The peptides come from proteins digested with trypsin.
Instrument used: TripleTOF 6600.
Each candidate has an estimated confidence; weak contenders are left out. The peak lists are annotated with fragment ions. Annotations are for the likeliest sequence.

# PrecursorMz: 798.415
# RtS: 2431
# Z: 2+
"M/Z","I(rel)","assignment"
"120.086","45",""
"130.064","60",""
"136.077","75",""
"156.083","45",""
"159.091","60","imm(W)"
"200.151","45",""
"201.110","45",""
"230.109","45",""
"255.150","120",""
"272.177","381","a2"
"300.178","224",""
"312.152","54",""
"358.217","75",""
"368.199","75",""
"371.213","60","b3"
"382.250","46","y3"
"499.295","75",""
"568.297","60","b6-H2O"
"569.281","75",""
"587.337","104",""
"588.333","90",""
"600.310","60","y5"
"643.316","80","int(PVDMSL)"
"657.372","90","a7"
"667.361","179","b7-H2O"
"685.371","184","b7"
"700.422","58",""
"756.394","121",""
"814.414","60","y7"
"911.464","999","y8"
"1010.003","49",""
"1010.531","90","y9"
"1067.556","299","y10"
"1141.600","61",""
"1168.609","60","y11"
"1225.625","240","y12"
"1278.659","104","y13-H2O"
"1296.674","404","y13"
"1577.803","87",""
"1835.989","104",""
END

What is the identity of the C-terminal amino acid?
H, that is, histidine.

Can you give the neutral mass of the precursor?
It is 1594.815 Da, since (m/z − 1.00728) × 2 gives that value.

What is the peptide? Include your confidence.
WLAGTGVPVDMSLIH
Conf.: near certain, 99%